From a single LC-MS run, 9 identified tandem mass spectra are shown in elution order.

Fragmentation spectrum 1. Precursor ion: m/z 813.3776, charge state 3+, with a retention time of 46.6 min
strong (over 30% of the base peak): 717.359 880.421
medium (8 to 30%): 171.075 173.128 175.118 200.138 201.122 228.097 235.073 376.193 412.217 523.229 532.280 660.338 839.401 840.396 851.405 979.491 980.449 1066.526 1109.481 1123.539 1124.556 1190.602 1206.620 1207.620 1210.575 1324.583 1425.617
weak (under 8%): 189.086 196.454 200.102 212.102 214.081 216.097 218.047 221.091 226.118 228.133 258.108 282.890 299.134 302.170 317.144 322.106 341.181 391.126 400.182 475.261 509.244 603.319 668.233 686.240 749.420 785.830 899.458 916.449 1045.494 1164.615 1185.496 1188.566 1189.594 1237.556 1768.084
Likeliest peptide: SM(+15.99)SSGGYGGGGRRSGSVYGGAGGSGVR at M+2 [0.99]
Bond coverage: 14 of 26
Labelled peaks: b2-CH4SO 171.075, y1 175.118, internal GY 221.091, b2 235.073, b3-CH4SO 258.108, b3 322.106, b4-H2O 391.126, y5 475.261, y6 532.280, y7 603.319, y8 660.338, b7-H2O 668.233, b7 686.240, y9 717.359, y10 880.421, y11 979.491, y12 1066.526, y13 1123.539, y14 1210.575

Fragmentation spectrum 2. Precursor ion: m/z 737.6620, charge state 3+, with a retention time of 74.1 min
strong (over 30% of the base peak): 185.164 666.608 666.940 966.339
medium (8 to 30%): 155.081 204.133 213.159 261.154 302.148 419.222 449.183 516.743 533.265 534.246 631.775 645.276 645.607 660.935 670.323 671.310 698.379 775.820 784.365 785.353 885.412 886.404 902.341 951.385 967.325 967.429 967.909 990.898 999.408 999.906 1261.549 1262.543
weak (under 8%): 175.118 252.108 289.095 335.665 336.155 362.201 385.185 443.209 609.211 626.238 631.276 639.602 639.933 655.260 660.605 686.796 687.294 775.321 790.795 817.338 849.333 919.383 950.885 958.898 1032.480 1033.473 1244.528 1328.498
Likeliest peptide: VIPGFM(+15.99)C(+57.02)QGGDFTNHNGTGGK at M+1 [0.85]
Bond coverage: 13 of 20
Labelled peaks: a2 185.164, y2 204.133, b2 213.159, y3 261.154, internal PGF 302.148, y7²⁺ 335.665, y4 362.201, y5 419.222, y9²⁺ 443.209, internal PGFM(+15.99) 449.183, y10²⁺ 516.743, y6 533.265, internal PGFM(+15.99)C(+57.02) 609.211, y13²⁺ 631.276, y13²⁺+i 631.775, y19³⁺ 666.608, y19³⁺+i 666.940, y7 670.323, y14-NH3²⁺ 686.796, y14-NH3²⁺+i 687.294, y15²⁺ 775.321, y15²⁺+i 775.820, y8 784.365, y9 885.412, y18²⁺ 950.885, y18²⁺+i 951.385, y19-NH3²⁺ 990.898, y19²⁺ 999.408, y19²⁺+i 999.906, y10 1032.480, y13-NH3 1244.528, y13 1261.549, y13+i 1262.543

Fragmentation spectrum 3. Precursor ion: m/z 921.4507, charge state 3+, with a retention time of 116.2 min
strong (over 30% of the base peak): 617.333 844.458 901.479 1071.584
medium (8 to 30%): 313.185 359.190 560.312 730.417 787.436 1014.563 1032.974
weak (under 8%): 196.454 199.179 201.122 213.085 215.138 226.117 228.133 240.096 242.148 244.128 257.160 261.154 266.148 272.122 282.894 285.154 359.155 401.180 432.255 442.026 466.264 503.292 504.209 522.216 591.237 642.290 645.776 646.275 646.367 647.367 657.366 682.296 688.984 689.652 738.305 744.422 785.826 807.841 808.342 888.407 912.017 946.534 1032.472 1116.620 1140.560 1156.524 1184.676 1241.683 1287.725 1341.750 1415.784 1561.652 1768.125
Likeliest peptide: TSTSYSFRSSSGGTGGGIGLGGGLGGAGTVR at M+1 [0.90]
Bond coverage: 12 of 30
Labelled peaks: internal TV 201.122, internal GGI 228.133, y2-NH3 257.160, b3-H2O 272.122, internal GGGI 285.154, b4-H2O 359.155, y4 432.255, y5 503.292, b5-H2O 522.216, y6 560.312, y7 617.333, y8 730.417, y9 787.436, y10 844.458, y11 901.479, y12 1014.563, y13 1071.584, y14 1184.676, y15 1241.683

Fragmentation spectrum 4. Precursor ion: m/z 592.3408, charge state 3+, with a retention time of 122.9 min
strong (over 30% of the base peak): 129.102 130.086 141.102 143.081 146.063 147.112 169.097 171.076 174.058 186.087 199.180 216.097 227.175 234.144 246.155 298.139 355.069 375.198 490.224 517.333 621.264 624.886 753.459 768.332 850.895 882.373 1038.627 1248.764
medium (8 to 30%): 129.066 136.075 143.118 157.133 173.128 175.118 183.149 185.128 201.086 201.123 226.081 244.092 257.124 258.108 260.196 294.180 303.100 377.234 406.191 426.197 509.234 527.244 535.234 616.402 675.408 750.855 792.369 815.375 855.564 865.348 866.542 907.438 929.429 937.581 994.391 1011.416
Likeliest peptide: PAEQTPLTALHVGSLIK [0.99]
Mass error: +0.9 ppm | Bond coverage: 12 of 16
Labelled peaks: y1-H2O 129.102, y1-NH3 130.086, a2 141.102, y1 147.112, b2 169.097, y2 260.196, b3 298.139, y7²⁺ 377.234, b4 426.197, b5-H2O 509.234, y5 517.333, b5 527.244, y6 616.402, y12²⁺ 624.886, y13²⁺ 675.408, y7 753.459, y8 866.542, y9 937.581, y10 1038.627, y12 1248.764

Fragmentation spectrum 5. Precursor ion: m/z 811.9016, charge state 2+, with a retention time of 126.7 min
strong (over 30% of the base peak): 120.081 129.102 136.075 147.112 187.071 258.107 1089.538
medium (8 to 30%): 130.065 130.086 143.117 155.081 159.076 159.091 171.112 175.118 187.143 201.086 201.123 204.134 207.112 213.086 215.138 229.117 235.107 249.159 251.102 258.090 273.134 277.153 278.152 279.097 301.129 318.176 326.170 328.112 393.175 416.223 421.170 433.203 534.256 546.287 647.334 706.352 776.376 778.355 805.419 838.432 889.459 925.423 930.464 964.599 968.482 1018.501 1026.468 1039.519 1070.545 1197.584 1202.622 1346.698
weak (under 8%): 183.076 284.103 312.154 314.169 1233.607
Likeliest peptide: DAAYLAELETLDNGK [0.99]
Mass error: +3.2 ppm | Bond coverage: 13 of 14
Labelled peaks: y1-H2O 129.102, y1-NH3 130.086, imm. Y 136.075, y1 147.112, a2 159.076, internal AE-H2O 183.076, b2 187.071, internal TL-CO 187.143, internal AE 201.086, internal LD-CO 201.123, y2 204.134, internal AY-CO 207.112, internal TL 215.138, internal LD 229.117, internal AY 235.107, internal YL-CO 249.159, b3 258.107, internal YL 277.153, internal LAE 314.169, y3 318.176, a4 393.175, b4 421.170, y4 433.203, b5 534.256, y5 546.287, y6 647.334, y7 776.376, y8 889.459, y9 1018.501, y10 1089.538, y11 1202.622

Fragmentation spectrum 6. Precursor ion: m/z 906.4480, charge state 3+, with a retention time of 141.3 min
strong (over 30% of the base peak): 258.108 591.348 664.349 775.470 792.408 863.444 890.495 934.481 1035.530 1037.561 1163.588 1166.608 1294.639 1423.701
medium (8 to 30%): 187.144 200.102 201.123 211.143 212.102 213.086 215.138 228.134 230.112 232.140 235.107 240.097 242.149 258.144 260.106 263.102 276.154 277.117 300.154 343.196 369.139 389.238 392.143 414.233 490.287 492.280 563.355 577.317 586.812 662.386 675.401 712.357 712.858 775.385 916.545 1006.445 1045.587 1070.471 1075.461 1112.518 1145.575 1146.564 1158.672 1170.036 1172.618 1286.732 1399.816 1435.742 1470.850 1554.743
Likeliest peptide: KLSYVALDFEQEMQTAAQSSTLEK [0.99]
Mass error: -1.6 ppm | Bond coverage: 18 of 23
Labelled peaks: internal TL-CO 187.144, internal AQ 200.102, internal LS 201.123, internal QT-H2O 212.102, internal TL 215.138, internal QT 230.112, internal DF-CO 235.107, internal EQ-H2O 240.097, internal EQ 258.108, y2-H2O 258.144, internal MQ 260.106, internal DF 263.102, y2 276.154, internal FE 277.117, internal ALD 300.154, y3 389.238, internal DFE 392.143, y4 490.287, b4 492.280, a5 563.355, y5 577.317, b5 591.348, b6 662.386, y6 664.349, b12²⁺ 712.357, b12²⁺+i 712.858, y7-NH3 775.385, b7 775.470, y7 792.408, y8 863.444, b8 890.495, y9 934.481, y10 1035.530, b9 1037.561, y11-H2O 1145.575, y11-NH3 1146.564, y11 1163.588, b10 1166.608, b12 1423.701, b13 1554.743

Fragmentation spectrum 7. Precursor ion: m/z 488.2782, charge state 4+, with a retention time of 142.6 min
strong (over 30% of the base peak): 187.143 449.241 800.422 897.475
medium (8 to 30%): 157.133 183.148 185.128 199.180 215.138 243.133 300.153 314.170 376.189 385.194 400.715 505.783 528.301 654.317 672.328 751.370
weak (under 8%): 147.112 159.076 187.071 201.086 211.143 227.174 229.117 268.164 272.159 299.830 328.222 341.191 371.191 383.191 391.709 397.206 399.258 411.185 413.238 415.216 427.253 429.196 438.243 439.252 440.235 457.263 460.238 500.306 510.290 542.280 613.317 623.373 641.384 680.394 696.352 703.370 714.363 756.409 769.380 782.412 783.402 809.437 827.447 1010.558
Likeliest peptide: TLLEALDAILPPSRPTDK [0.99]
Mass error: +0.2 ppm | Bond coverage: 13 of 17
Labelled peaks: y1 147.112, internal AL-CO 157.133, internal DA-CO 159.076, internal LP-CO 183.148, internal AL 185.128, internal DA 187.071, a2 187.143, internal LL-CO 199.180, internal EA 201.086, internal LP 211.143, b2 215.138, internal LL 227.174, internal LD 229.117, internal LE 243.133, y8³⁺ 299.830, internal ALD 300.153, internal LEA 314.170, b3 328.222, internal PSR 341.191, internal ALDA 371.191, y7-H2O²⁺ 391.709, y7²⁺ 400.715, internal LDAI 413.238, internal LLEA 427.253, internal EALD 429.196, internal PPSR 438.243, b4-H2O 439.252, y8-H2O²⁺ 440.235, y8²⁺ 449.241, b4 457.263, y4 460.238, a5 500.306, y9²⁺ 505.783, b5-H2O 510.290, b5 528.301, b6-H2O 623.373, b6 641.384, internal PSRPTD 654.317, y6 703.370, b7 756.409, y7-H2O 782.412, y7-NH3 783.402, y7 800.422, b8-H2O 809.437, b8 827.447, y8 897.475, y9 1010.558

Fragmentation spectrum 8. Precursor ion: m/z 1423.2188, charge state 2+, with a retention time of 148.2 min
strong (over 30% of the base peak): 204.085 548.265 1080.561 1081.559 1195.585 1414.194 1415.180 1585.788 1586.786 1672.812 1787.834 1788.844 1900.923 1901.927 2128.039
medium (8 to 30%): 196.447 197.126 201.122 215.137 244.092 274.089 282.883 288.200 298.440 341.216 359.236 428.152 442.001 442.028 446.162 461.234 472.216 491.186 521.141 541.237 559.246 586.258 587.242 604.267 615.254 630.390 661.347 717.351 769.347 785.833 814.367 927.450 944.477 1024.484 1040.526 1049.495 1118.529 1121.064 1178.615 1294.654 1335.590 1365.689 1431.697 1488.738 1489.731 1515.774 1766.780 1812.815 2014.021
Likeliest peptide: DGNGFLINLIDSPGHVDFSSEVTAALR at M+1 [0.99]
Bond coverage: 16 of 26
Labelled peaks: internal VT 201.122, y2 288.200, internal LIN 341.216, y3 359.236, b5 491.186, b6-H2O 586.258, b6-NH3 587.242, b6 604.267, y6 630.390, b7 717.351, b8-NH3 814.367, b9-NH3 927.450, b9 944.477, b10-NH3 1040.526, y10 1080.561, y10+i 1081.559, y21²⁺ 1121.064, y11 1195.585, y12 1294.654, precursor-NH3²⁺ 1414.194, y13 1431.697, y14 1488.738, y14+i 1489.731, y15 1585.788, y15+i 1586.786, y16 1672.812, y17 1787.834, y17+i 1788.844, y18 1900.923, y18+i 1901.927, y19 2014.021, y20 2128.039

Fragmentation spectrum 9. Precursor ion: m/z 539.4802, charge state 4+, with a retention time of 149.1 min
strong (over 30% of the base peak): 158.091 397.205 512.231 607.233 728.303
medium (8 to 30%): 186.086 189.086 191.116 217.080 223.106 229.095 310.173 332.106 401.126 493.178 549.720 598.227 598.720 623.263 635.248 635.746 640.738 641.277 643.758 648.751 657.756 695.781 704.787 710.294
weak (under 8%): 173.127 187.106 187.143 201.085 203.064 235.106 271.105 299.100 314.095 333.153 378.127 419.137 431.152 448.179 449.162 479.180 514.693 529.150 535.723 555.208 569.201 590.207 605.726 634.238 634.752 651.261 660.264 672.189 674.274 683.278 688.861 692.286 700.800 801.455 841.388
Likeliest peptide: NAFDDAIAELDTLSEDSYK, carrying a calcium ion in place of two protons (+37.947 Da) at an undetermined site [0.90]
Labelled peaks: a2 158.091, b2 186.086, internal DT-CO 189.086, internal DS 203.064, internal DT 217.080, y2 310.173, internal SED-H2O 314.095, internal SED 332.106, b3 333.153, internal FDD 378.127, y3 397.205, internal SEDS 419.137, b4-NH3 431.152, b4 448.179, internal AFDD 449.162, y4 512.231, y5-H2O 623.263, b6 634.238, y5 641.277, y11-H2O²⁺ 660.264, y12-H2O²⁺ 695.781, y12²⁺ 704.787, y6-H2O 710.294, y6 728.303, y7 841.388

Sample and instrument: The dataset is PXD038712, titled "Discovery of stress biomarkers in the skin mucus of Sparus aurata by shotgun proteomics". Sample species: Sparus aurata. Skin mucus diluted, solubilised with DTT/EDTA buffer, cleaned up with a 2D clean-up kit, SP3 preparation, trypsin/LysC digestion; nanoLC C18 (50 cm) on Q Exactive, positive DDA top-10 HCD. Conditions of this sample: material: skin mucus; treatment: hypoxia. Peptides were produced with trypsin as the protease. MS/MS acquired on Q Exactive.